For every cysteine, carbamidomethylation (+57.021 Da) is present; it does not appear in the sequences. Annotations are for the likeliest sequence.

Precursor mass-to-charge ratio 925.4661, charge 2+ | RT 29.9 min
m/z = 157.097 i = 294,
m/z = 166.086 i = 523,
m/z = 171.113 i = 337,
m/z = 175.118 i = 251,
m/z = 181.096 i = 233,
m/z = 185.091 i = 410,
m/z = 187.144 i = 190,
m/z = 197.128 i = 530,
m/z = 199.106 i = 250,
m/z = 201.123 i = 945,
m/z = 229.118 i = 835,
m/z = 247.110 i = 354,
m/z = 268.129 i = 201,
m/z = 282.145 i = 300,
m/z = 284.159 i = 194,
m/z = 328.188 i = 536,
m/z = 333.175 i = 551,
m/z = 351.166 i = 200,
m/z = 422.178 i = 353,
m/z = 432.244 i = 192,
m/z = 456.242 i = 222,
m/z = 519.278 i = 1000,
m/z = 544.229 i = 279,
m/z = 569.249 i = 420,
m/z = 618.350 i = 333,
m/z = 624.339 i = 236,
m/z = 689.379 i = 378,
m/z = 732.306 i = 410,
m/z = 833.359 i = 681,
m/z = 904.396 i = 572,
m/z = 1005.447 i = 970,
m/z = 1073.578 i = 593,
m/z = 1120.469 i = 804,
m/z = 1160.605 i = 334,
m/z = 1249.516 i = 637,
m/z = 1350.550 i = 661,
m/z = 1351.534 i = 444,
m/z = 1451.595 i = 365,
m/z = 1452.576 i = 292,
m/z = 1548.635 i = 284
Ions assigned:
333.175	y3 +GEK
432.244	y4 +V
519.278	y5 +S
618.350	y6 +V
689.379	y7 +A
1073.578	y11
1160.605	y12 +S
229.118	b2 +DI
328.188	b3 +V
201.123	a2
456.242	int(PSSLA)
Sequences that fit:
1. DIVM[+15.9949]SQSPSSLAVSVGEK | confident, 99%
PTMs: oxidation on M4; Elemental formula: C77H132N20O30S; Calculated mass: 1848.9139 Da; Intensity explained: 34%; Bond coverage: 9 of 17; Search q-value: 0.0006

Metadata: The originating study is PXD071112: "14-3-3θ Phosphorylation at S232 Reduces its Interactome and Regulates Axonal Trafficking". The biological material was derived from Mus musculus. Recorded for this sample: material: cerebral cortex; genotype: 14-3-3θ S232D knock-in; sex: male; time: 3 months of age; extract: anti-14-3-3θ immunoprecipitation. Digested with trypsin. How were the spectra acquired? On LTQ Orbitrap Velos, using HCD.